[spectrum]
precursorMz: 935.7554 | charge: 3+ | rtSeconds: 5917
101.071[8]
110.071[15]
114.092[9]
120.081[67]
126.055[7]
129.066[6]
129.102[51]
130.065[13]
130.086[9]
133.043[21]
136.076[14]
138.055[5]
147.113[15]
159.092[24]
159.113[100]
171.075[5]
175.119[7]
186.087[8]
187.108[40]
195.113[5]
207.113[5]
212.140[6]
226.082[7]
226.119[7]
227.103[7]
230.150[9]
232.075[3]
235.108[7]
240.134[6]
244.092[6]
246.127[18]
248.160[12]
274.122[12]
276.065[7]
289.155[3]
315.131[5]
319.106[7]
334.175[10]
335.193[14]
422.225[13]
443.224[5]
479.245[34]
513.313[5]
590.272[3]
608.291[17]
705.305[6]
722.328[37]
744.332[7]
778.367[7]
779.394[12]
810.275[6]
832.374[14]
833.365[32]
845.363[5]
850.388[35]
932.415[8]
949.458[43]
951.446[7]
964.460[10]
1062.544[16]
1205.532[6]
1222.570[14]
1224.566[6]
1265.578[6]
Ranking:
#1 SVFSTKEGQWDC[+57.0215]SAC[+57.0215]LVQNEGSSTK	secure, 99%
Elemental formula: C116H181N33O44S2
Error: +2.2 ppm
Intensity explained: 81%
Taxon: Homo sapiens
Precursor neutral mass: 2804.244 Da
Order taken from the database: S1-V2, S4-E7, G8-D11, C12-A14
Interpreted peaks:
ion	m/z
Imm-Q	101.071
Imm-F	120.081
y1-18	129.102
y1-17	130.086
Imm-C(cam)	133.043
y1	147.113
y3-18(2+)	159.092
a2	159.113
int(GQ)	186.087
b2	187.108
int(FS-28)	207.113
int(NE-18)	226.082
y2-18	230.150
int(AC[+57.0215])	232.075
int(FS)	235.108
int(NE)	244.092
int(C[+57.0215]L-28)	246.127
y2	248.160
int(C[+57.0215]L)	274.122
int(DC[+57.0215])	276.065
int(EGQ)	315.131
int(C[+57.0215]SA)	319.106
b3	334.175
y3	335.193
y4	422.225
int(KEGQ)	443.224
y5	479.245
y6-18	590.272
y6	608.291
y7-17	705.305
y7	722.328
b7	779.394
y8-18	832.374
y8-17	833.365
y8	850.388
y9	949.458
y10	1062.544
y11	1222.570
b11	1265.578

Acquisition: Sample source (organism): Homo sapiens. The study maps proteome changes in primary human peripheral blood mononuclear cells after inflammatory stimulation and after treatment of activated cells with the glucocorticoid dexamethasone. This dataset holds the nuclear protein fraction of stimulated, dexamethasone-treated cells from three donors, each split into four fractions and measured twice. Experimental condition: material: peripheral blood mononuclear cells; treatment: inflammatory stimulation plus dexamethasone; extract: nuclear proteins; method: Q Exactive LC-MS/MS. Cleavage enzyme: trypsin. Fragmentation technique: HCD.